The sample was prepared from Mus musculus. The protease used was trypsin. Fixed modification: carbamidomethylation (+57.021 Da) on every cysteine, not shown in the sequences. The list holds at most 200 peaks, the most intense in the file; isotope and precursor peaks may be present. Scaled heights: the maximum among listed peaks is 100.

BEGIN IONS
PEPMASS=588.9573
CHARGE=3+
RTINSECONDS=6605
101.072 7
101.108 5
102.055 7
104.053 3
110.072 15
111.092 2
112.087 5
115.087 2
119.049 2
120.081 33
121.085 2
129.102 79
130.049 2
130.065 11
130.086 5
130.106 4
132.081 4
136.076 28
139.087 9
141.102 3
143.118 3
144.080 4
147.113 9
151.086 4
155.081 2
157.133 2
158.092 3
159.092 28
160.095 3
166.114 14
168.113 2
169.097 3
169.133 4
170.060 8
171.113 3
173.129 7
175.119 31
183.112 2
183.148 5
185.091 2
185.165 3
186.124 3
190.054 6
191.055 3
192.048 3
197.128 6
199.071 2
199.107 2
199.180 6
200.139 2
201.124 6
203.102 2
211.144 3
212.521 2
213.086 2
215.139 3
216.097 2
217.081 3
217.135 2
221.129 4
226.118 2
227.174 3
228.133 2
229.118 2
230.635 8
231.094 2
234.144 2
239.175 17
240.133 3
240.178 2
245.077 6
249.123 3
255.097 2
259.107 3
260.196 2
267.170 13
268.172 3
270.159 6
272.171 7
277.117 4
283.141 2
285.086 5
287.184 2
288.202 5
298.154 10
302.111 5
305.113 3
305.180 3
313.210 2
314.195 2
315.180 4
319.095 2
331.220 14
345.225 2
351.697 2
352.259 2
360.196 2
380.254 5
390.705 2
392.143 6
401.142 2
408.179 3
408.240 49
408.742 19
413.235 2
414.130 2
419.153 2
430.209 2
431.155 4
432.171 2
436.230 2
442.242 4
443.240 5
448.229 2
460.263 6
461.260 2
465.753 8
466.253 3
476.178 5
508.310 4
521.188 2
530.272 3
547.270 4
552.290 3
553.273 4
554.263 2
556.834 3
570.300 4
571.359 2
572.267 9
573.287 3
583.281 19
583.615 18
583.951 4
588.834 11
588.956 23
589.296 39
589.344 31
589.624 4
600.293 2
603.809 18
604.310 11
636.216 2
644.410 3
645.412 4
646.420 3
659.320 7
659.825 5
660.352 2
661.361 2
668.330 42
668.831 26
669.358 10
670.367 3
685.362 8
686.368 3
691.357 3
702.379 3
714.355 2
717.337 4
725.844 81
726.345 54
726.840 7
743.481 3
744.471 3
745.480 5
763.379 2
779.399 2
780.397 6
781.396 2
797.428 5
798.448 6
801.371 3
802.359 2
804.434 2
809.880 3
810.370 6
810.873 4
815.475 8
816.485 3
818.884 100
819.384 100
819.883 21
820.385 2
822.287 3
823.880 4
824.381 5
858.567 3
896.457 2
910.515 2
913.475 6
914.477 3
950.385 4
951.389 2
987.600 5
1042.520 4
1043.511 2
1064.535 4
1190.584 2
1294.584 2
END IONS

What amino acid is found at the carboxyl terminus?
Arginine, i.e. R.

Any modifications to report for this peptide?
No, none.

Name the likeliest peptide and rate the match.
KWDEFEDLLEERR, probability 99%

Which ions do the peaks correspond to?
819.384 is y12^2 isotope, 818.884 is y12^2, 725.844 is y11^2, 726.345 is y11^2 isotope, 408.240 is y6^2, 668.330 is y10^2, 589.296 is parent^3 isotope, 120.081 is immonium F, 175.119 is y1, 159.092 is immonium W, 668.831 is y10^2 isotope, 588.956 is parent^3, 819.883 is y12^2 2nd isotope, 408.742 is y6^2 isotope, 583.281 is parent-NH3^3, 603.809 is y9^2, 583.615 is parent-NH3^3 isotope, 166.114 is y2^2, 331.220 is y2, 604.310 is y9^2 isotope, 298.154 is b2-NH3, 465.753 is y7^2, 815.475 is y6, 685.362 is y5-NH3, 230.635 is y3^2, 726.840 is y11^2 2nd isotope, 102.055 is immonium E, 659.320 is y10-H2O^2, 460.263 is y3, 245.077 is DE internal, 810.370 is y12-NH3^2, 392.143 is DEF internal, 798.448 is y6-NH3, 199.180 is LL-CO internal, 201.124 is DL-CO internal, 913.475 is y7-NH3, 659.825 is y10-H2O^2 isotope, 112.087 is immonium R-NH3, 302.111 is WD internal, 443.240 is y3-NH3, 101.108 is a1, 1042.520 is y8-NH3, 431.155 is WDE internal, 950.385 is b7, 717.337 is y11-NH3^2, 810.873 is y12-NH3^2 isotope, 583.951 is parent-NH3^3 2nd isotope, 277.117 is EF internal, 315.180 is b2, 259.107 is EF-H2O internal, 217.081 is DE-CO internal, 249.123 is EF-CO internal, 809.880 is y12-H2O^2, 466.253 is y7^2 isotope, 914.477 is y7-NH3 isotope, 227.174 is LL internal, 816.485 is y6 isotope, 530.272 is y8^2, 160.095 is immonium W isotope, 158.092 is b2^2, 686.368 is y5-NH3 isotope, 229.118 is DL internal, 521.188 is DEFE internal, 313.210 is y2-H2O, 121.085 is immonium F isotope, 430.209 is b3, 287.184 is a2, 820.385 is y12^2 3rd isotope, 314.195 is y2-NH3, 351.697 is y5^2, 951.389 is b7 isotope

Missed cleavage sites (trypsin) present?
2, after K1 and R12.

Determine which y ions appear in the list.
y1, y2, y3, y5, y6, y7, y8, y9, y10, y11 and y12.

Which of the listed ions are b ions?
b2, b3 and b7.